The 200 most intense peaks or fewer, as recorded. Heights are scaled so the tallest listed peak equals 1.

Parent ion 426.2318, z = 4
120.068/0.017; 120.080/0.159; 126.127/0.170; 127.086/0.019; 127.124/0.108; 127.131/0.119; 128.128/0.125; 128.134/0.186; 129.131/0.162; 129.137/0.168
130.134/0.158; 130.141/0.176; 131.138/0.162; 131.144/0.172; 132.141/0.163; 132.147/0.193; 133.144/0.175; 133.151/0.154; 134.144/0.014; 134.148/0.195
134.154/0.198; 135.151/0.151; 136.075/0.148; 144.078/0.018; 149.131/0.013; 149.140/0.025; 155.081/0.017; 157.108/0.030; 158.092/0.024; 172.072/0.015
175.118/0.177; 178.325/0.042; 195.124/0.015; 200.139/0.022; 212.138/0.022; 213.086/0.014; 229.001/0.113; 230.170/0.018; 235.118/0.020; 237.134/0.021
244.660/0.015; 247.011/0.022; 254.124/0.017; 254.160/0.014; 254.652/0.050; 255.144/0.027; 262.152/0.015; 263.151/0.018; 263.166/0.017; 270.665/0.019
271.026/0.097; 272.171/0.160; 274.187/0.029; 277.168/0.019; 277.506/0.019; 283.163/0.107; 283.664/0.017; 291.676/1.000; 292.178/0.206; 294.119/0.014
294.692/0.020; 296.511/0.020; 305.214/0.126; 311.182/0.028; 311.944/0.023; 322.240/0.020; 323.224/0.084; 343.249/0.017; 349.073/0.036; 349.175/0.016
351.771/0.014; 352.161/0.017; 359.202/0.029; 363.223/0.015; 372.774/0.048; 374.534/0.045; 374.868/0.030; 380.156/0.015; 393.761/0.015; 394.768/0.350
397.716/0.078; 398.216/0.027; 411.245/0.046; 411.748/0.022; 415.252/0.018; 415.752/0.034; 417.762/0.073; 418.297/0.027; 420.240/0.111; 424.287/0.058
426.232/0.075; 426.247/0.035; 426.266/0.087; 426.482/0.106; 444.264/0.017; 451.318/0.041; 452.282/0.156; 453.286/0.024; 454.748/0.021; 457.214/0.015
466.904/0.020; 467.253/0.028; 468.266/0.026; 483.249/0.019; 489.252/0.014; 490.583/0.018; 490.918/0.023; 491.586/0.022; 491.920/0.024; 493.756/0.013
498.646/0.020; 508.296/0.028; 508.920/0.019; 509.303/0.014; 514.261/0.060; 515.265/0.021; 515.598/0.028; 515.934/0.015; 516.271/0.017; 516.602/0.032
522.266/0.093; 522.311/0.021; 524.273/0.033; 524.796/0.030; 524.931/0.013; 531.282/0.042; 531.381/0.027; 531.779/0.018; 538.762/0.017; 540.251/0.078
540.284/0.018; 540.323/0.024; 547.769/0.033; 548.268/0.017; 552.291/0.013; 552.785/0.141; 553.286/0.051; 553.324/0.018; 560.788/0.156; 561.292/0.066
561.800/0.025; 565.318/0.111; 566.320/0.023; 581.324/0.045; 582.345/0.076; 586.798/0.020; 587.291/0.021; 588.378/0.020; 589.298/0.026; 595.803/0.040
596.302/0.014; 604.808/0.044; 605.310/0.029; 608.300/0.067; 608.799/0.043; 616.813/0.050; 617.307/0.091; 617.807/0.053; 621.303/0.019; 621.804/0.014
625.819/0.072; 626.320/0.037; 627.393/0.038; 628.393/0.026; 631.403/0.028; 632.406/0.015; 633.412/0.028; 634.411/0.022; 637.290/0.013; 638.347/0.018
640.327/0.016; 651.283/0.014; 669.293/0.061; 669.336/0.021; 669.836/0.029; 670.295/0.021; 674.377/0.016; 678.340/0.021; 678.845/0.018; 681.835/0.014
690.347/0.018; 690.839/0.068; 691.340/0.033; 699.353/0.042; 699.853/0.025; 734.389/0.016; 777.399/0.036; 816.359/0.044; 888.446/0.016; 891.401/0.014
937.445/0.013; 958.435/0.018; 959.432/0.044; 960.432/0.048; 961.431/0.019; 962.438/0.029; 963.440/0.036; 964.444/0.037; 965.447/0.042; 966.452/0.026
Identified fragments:
* 175.12 = y1
* 272.17 = y2
* 263.17 = y4^2
* 582.35 = y5
* 291.68 = y5^2
* 397.72 = y7^2
* 374.53 = y10^3
* 625.82 = y11^2
* 452.28 = b1
* 581.32 = b2
* 638.35 = b3
* 454.75 = b5^2
* 560.79 = b7^2
* 589.30 = b8^2
* 157.11 = y1-H2O
* 158.09 = y1-NH3
* 254.16 = y2-H2O
* 255.14 = y2-NH3
* 411.25 = y3-NH3
* 508.30 = y4-NH3
* 254.65 = y4-NH3^2
* 565.32 = y5-NH3
* 283.16 = y5-NH3^2
* 777.40 = y7-NH3
* 467.25 = y8-NH3^2
* 524.27 = y9-NH3^2
* 552.29 = y10-H2O^2
* 552.79 = y10-NH3^2
* 616.81 = y11-H2O^2
* 617.31 = y11-NH3^2
* 424.29 = a1
* 553.32 = a2
* 426.23 = precursor^4
* 127.09 = int(GP-CO)
* 144.08 = int(GN-CO)
* 155.08 = int(GP)
* 172.07 = int(GN)
* 213.09 = int(PD)
* 311.18 = int(GPR)
* 457.21 = int(EGNR)
* 120.08 = imm. F
* 305.21 = cleaved tag
* 126.13 = reporter
* 127.12 = reporter
* 127.13 = reporter
* 128.13 = reporter
* 128.13 = reporter
* 129.13 = reporter
* 129.14 = reporter
* 130.13 = reporter
* 130.14 = reporter
* 131.14 = reporter
* 131.14 = reporter
* 132.14 = reporter
* 132.15 = reporter
* 133.14 = reporter
* 133.15 = reporter
* 134.14 = reporter
* 134.15 = reporter
* 134.15 = reporter
* 135.15 = reporter
* 283.66 = y5-NH3^2 13C
* 292.18 = y5^2 13C
* 374.87 = y10^3 13C
* 398.22 = y7^2 13C
* 426.48 = precursor^4 13C
* 453.29 = b1 13C
* 509.30 = y4-NH3 13C
* 553.29 = y10-NH3^2 13C
* 561.29 = b7^2 13C
* 566.32 = y5-NH3 13C
* 617.81 = y11-NH3^2 13C
* 626.32 = y11^2 13C
Interpretation: [TMTpro]-FEGNRPDGPRPR (confidence 0.99)
Modified residues: a TMTpro tag on the N-terminus
Formula: C67[13C]7H117N23[15N]2O21
Calculated mass: 1700.9031 Da
Precursor error: -3.0 ppm
Protein: YLP motif-containing protein 1 (YLPM1, P49750)
Protein's organism: Homo sapiens
Measured neutral mass: 1700.898 Da

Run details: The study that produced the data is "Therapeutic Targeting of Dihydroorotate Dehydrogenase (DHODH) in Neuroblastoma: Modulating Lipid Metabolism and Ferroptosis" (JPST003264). The sample analysed here came from Homo sapiens. The study tests whether the multi-kinase inhibitor Regorafenib acts through DHODH inhibition in neuroblastoma. Proteomes of SK-N-BE(2)C cells treated with Regorafenib or DMSO were compared with DHODH shRNA knockdown and LacZ control cells, three biological replicates each. All samples were multiplexed in one TMTpro 18-plex set and fractionated. Recorded for this sample: strain: SK-N-BE(2)C; material: cells; medium: DMEM with 10% fetal bovine serum; mixed conditions: Regorafenib vs DMSO vehicle, DHODH shRNA knockdown vs LacZ control; fraction: fraction 7. Proteolytic enzyme: trypsin. Fragmentation by HCD; spectra measured on Orbitrap Fusion Lumos.